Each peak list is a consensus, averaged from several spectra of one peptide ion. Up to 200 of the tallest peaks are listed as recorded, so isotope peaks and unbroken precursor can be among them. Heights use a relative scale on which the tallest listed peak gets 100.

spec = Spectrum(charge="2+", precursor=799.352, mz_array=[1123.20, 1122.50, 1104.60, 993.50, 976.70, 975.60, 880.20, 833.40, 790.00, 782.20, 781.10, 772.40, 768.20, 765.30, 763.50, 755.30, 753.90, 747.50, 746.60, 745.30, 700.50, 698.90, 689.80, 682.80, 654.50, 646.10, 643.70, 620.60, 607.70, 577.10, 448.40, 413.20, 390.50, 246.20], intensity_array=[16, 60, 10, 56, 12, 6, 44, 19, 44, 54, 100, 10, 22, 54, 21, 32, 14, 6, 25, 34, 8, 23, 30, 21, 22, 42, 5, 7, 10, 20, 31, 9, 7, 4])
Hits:
#1 TTSWELDSTEGSER [99%]
Molecular formula: C65H100N18O29
Monoisotopic mass: 1596.6904 Da
Matched intensity: 36%
Backbone bonds with an ion: 5 of 13
Stretches of unproven order: T1-W4, S8-E10, G11-R14
Assignments:
448.40: y4
765.30: y7
880.20: y8
993.50: y9
1122.50: y10
833.40: b7
975.60: y9-H2O
790.00: prec-H2O^2

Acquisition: The sample under study is from Schizosaccharomyces pombe. Fragmented by CID. Low-resolution MS/MS; allow 0.5 m/z on fragment masses.